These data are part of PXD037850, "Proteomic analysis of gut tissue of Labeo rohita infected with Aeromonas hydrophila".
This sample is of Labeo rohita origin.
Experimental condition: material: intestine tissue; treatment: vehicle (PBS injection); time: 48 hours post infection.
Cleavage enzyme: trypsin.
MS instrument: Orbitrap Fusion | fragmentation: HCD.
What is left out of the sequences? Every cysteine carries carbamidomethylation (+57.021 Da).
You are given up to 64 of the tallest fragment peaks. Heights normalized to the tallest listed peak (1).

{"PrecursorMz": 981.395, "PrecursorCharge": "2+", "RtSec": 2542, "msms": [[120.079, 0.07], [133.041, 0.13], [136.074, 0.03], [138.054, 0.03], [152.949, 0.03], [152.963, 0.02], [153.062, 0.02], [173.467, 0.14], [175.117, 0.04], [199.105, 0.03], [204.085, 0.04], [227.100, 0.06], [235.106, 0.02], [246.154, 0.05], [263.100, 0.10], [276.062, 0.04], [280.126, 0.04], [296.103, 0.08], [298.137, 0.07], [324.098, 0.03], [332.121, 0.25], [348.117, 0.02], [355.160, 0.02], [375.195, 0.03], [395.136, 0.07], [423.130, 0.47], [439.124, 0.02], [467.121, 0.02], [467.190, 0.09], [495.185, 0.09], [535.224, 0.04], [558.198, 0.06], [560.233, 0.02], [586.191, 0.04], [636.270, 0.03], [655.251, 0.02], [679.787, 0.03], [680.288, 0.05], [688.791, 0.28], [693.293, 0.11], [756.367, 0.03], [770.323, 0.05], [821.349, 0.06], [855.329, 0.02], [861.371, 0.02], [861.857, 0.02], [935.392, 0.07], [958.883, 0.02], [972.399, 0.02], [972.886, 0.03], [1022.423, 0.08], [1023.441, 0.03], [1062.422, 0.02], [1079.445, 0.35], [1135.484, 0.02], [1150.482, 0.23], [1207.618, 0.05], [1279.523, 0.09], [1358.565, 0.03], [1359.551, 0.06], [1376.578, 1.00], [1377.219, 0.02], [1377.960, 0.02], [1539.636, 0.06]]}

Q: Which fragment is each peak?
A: y1 (175.117), y2 (246.154), y3 (375.195), y4 (535.224), y5 (636.270), y6 (693.293), y7 (821.349), y8 (935.392), y9 (1022.423), y10 (1079.445), y11 (1150.482), y12 (1279.523), y13 (1376.578), y13++ (688.791), y14 (1539.636), y14++ (770.323), b2 (263.100), b3 (423.130), b4 (586.191), y10-NH3 (1062.422), y13-H2O (1358.565), y13-NH3 (1359.551), y13-H2O++ (679.787), a2 (235.106), a3 (395.136), a4 (558.198), internal-PE-CO (199.105), internal-PE (227.100), internal-DC (276.062), internal-PEA-H2O (280.126), internal-CY-CO (296.103), internal-PEA (298.137), internal-CY (324.098), internal-PEAG (355.160), internal-DCY (439.124), imm. F (120.079), imm. C(cam) (133.041), imm. Y (136.074), y13-H2O++ isotope (680.288)

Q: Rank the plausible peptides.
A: FDCYPEAGSNQGTCEAR
P(correct): 0.99
Close rivals: -